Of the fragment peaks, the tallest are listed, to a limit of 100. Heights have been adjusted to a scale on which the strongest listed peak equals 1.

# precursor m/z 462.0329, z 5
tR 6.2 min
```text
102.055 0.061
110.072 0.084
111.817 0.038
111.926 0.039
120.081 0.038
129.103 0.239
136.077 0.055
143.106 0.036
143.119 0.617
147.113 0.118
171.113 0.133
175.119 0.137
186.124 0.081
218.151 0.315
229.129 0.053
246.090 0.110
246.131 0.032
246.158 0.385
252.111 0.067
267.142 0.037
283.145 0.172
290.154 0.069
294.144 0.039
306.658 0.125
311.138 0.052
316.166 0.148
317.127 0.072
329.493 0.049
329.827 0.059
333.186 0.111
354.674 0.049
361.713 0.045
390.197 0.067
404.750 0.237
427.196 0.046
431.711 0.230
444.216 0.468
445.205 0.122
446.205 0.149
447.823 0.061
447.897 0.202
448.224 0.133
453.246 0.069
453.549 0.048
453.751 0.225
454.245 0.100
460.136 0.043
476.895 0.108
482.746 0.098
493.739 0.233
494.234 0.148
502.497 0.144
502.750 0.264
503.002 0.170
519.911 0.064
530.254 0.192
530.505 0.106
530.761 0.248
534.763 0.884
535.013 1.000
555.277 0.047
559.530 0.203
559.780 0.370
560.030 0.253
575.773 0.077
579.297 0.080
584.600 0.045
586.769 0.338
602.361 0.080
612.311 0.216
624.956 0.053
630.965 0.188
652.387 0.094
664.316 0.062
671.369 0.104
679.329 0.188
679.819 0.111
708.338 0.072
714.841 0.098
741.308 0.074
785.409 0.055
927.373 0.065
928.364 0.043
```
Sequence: AVEVRGHEAGKGEPEEGRGDAR 99%
PTMs: none
Chemical formula: C93H152N34O35
Monoisotopic mass: 2305.1159 Da
Mass error: +5.3 ppm
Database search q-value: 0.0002
Organism: Acididesulfobacillus acetoxydans
Peak annotations:
- y1, 175.119
- y2, 246.158
- y6^2, 316.166
- y8^2, 445.205
- y9^2, 493.739
- y9^3, 329.493
- y11^2, 586.769
- y13^2, 679.329
- y14^2, 714.841
- y14^3, 476.895
- y15^3, 519.911
- y17^3, 584.600
- y21^5, 447.823
- b2, 171.113
- y2-17, 229.129
- a2, 143.119
- immonium E, 102.055
- immonium H, 110.072
- y9^3+i, 329.827

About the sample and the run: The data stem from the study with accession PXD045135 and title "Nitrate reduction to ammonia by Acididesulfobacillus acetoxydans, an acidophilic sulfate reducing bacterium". Biological source: Acididesulfobacillus acetoxydans. Sample conditions: strain: DSM 29876; material: cells; medium: anoxic basal medium with glycerol and yeast extract; time: mid-exponential phase; treatment: sulfate as electron acceptor (20 mM sulfate). Peptides were generated by digestion with trypsin. Instrument: Orbitrap Exploris 480, HCD.